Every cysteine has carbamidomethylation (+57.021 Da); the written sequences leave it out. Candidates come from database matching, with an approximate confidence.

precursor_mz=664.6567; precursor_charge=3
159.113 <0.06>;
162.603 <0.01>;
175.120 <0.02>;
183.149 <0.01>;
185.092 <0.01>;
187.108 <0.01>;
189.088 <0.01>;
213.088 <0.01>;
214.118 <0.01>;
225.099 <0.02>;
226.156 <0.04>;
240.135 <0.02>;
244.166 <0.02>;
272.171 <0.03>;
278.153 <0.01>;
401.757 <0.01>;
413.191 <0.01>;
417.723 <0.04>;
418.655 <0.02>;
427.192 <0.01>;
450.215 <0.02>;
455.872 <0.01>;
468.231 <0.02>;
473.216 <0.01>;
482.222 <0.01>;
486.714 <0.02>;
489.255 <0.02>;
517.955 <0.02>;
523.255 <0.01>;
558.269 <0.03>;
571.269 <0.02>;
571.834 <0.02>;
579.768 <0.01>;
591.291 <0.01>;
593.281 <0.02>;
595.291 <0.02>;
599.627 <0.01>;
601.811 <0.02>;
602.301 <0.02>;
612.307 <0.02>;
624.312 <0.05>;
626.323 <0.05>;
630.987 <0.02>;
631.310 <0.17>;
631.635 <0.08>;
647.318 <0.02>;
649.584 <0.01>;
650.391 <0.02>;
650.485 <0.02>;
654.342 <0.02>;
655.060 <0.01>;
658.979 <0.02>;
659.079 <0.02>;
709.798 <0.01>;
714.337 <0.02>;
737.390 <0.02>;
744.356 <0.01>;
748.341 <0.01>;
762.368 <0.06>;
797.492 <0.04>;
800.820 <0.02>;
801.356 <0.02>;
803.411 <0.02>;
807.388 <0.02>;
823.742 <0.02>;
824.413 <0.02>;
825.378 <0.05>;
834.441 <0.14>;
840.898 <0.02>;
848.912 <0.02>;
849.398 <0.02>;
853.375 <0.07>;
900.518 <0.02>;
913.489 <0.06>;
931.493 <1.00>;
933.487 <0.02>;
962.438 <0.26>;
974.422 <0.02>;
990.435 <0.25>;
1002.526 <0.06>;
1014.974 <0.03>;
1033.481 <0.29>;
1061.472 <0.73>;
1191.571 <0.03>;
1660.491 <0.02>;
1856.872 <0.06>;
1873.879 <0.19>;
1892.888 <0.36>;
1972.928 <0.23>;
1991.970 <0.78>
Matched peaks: y2 +MK (278.153), y5 +SGT (523.255), y7 +LT (737.390), y8 +P (834.441), y8^2 (417.723), y9 +P (931.493), y10 +A (1002.526), b4 (468.231), b7 +QPC (853.375), b7^2 (427.192), b8 +H (990.435), b9 +A (1061.472), b10^2 +P (579.768), b15^2 (807.388), y9-H2O (913.489), b8-H2O^2 (486.714), b16-H2O^2 (848.912), b16-NH3^2 (849.398), a7 (825.378), a8 (962.438), a9 (1033.481), parent-NH3^3 (658.979), parent (1991.970), int TS (189.088), int SH (225.099)
First choice: SSHRQPCHAPPLTSGTMK
Estimated confidence: 99%
Molecular formula: C82H134N28O26S2 | Precursor mass error: +0.9 ppm | Backbone bonds with an ion: 9 of 17 | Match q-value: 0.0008 | Neutral mass: 1990.948 Da

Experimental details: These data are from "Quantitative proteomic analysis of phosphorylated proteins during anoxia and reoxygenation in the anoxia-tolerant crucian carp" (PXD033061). Organism of origin: Carassius carassius. Conditions of this sample: material: brain; extract: phosphopeptides (TiO2 enrichment). The digest was prepared with trypsin. The instrument used was Q Exactive.